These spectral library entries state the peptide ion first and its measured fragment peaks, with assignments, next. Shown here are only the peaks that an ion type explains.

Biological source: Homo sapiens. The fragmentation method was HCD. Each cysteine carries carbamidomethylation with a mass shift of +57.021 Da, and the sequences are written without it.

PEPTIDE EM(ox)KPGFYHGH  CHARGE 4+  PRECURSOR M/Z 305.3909
(359.160;100) [y6(2+)],
(177.103;91) [GF-CO internal],
(213.099;86) [y2],
(513.223;82) [y4],
(120.082;71) [imm. F],
(350.158;69) [y3],
(136.076;67) [imm. Y],
(407.687;55) [y7(2+)],
(110.072;52) [imm. H],
(156.077;48) [y1],
(257.115;37) [y4(2+)],
(330.650;31) [y5(2+)],
(717.315;25) [y6],
(301.131;22) [prec-NH3(4+)],
(155.082;22) [PG internal],
(272.127;19) [y7(3+)],
(358.153;16) [YHG internal],
(205.098;14) [GF internal],
(314.826;13) [y8(3+)],
(259.076;12) [b2-H2O],
(175.583;11) [y3(2+)],
(660.295;10) [y5]
How sure: near certain, 99%

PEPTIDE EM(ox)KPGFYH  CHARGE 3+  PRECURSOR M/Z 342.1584
(156.078;100) [y1],
(319.142;44) [y2],
(110.072;42) [imm. H],
(523.233;41) [y4],
(120.082;33) [imm. F],
(374.695;32) [y6(2+)],
(620.285;24) [y5],
(466.212;15) [y3],
(301.131;15) [y2-H2O],
(136.076;14) [imm. Y],
(310.647;11) [y5(2+)],
(366.183;9) [y6-NH3(2+)],
(302.151;7) [PGF internal],
(155.083;7) [PG internal],
(233.609;6) [y3(2+)],
(259.077;3) [b2-H2O],
(465.217;3) [PGFY internal]
How sure: near certain, 99%